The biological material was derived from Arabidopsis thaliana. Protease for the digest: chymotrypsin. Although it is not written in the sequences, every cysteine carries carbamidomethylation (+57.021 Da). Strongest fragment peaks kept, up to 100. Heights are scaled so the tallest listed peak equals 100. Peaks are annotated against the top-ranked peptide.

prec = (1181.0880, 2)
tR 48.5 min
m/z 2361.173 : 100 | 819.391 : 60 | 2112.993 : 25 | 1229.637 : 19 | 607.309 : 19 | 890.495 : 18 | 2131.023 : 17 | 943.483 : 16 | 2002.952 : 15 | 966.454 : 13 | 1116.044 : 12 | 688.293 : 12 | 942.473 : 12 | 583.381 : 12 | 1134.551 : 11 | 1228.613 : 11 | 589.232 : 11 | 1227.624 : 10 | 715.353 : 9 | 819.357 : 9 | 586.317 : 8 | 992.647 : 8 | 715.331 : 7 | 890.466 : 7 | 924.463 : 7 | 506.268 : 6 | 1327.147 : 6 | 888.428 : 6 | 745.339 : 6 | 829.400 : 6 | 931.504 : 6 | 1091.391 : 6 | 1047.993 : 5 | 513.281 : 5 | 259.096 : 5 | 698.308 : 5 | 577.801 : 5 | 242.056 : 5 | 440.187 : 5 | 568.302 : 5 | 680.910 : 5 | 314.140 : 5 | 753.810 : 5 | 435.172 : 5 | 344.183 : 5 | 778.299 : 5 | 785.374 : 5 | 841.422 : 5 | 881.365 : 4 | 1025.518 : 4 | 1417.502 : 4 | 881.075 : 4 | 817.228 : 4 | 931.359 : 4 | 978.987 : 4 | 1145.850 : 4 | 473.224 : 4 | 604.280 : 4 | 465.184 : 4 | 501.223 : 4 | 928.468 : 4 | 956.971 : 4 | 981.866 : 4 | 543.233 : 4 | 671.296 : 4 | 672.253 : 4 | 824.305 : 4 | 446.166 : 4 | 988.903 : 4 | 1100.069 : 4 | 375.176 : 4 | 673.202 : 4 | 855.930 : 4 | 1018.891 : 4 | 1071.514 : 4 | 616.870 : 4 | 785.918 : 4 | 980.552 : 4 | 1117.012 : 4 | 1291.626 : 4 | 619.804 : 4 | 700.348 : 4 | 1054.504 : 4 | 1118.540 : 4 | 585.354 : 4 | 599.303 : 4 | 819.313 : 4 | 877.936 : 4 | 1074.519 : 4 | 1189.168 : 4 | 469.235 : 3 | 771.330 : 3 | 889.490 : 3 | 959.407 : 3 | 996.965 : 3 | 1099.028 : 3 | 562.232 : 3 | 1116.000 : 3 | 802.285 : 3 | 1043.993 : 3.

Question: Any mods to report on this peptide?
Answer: Modifications to report: none.

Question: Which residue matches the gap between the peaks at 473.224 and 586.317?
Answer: The observed gap, 113.093, agrees with the residue mass of leucine or isoleucine (L/I), 113.084.

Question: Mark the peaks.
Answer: 506.268 [y5], 607.309 [y6], 819.391 [y8], 966.454 [y9], 1134.551 [y11], 888.428 [y16^2+], 344.183 [b3], 473.224 [b4], 586.317 [b5], 715.353 [b6], 829.400 [b7], 942.473 [b8], 1071.514 [b9], 1227.624 [b10], 877.936 [b15^2+], 928.468 [b16^2+], 956.971 [b17^2+], 2131.023 [b19], 568.302 [b5-H2O], 924.463 [b8-H2O], 1054.504 [b9-NH3], 2112.993 [b19-H2O], 2361.173 [prec], 501.223 [internal EEIE], 513.281 [internal NIER], 589.232 [internal PDTGSM]

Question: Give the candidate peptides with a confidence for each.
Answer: TIEEIENIERPAFPDTGSMVL, very strong, 99%

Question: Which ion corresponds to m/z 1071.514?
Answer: The identity of the m/z 1071.514 peak is b9: the first 9 residues (TIEEIENIE), charge 1+.

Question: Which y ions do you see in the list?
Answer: y5, y6, y8, y9, y11 and y16.